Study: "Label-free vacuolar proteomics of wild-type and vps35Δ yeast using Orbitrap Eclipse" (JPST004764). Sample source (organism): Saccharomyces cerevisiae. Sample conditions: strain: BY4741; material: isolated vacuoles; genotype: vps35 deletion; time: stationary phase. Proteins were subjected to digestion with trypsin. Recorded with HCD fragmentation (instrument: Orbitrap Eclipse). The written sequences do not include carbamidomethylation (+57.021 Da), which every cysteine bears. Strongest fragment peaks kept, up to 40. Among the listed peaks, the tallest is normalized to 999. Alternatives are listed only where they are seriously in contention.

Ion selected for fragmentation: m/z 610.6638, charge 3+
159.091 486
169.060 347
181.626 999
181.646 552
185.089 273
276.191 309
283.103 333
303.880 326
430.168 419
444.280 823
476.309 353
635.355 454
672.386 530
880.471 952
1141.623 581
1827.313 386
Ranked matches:
1. EGNFLKPMLQDLPSIK	90%
Modified residues: none
Elemental formula: C83H136N20O24S
Explained intensity: 43%
Backbone bonds with an ion: 4 of 15
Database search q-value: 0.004
Protein match: Vacuolar membrane protease (PFF1, P38244)
Order not fixed by the main ion series: E1-L5, P7-Q10, D11-L12, P13-K16
Annotated peaks:
444.280	y4
1141.623	y10
672.386	y6
635.355	y11++
430.168	b4-H2O
169.060	b2-H2O
283.103	b3-H2O